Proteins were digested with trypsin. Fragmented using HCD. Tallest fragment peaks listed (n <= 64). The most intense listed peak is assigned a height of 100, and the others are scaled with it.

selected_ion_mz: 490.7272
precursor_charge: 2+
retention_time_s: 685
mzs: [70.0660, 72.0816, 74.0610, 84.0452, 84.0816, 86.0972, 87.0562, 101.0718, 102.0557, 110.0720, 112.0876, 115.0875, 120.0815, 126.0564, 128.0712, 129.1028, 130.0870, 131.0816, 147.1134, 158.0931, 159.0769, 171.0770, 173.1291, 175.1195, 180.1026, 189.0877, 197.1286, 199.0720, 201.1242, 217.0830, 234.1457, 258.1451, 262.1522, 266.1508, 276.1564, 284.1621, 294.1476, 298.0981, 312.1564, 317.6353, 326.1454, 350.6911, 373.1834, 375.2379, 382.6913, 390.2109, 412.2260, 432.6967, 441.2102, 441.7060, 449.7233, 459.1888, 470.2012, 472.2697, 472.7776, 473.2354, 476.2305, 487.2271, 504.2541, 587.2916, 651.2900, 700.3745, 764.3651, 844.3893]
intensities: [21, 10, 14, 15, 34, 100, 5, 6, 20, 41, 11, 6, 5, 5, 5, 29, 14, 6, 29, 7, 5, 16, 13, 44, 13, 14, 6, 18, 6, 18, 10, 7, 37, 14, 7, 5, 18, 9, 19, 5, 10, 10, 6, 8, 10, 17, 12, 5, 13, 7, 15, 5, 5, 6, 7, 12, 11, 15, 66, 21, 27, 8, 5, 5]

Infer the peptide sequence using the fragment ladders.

The precursor at m/z 490.7272 with charge 2+ has a neutral mass of 979.440 Da.

y series, C-terminal end first, starting from the mass of water plus a proton (19.018):
y1 175.1195: +156.1017 = R
y2 262.1522: +87.0327 = S
y3 390.2109: +128.0587 = Q
y4 504.2541: +114.0432 = N
y5 651.2900: +147.0359 = M(+15.99)
Step from the final y ion to the whole peptide (MH+): 329.16 = residues not identified by this step

Sequence with mass gaps: <329.16>M(ox)NQSR.

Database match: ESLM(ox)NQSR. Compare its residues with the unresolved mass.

- ESL: calculated 329.159, observed 329.16
Calculated mass 979.439 Da; observed 979.440 Da.

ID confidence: very strong
Identified fragments: 175.1195 -> y1; 262.1522 -> y2; 390.2109 -> y3; 504.2541 -> y4; 651.2900 -> y5; 326.1454 -> y5++; 382.6913 -> y6++; 217.0830 -> b2; 158.0931 -> y1-NH3; 373.1834 -> y3-NH3; 487.2271 -> y4-NH3; 587.2916 -> y5-CH4SO; 294.1476 -> y5-CH4SO++; 317.6353 -> y5-NH3++; 700.3745 -> y6-CH4SO; 350.6911 -> y6-CH4SO++; 199.0720 -> b2-H2O; 312.1564 -> b3-H2O; 459.1888 -> b4-H2O; 102.0557 -> a1; 189.0877 -> a2; 173.1291 -> internal-SL-CO; 201.1242 -> internal-SL; 84.0452 -> immonium E-H2O; 86.0972 -> immonium L/I; 87.0562 -> immonium N; 101.0718 -> immonium Q; 112.0876 -> immonium R-NH3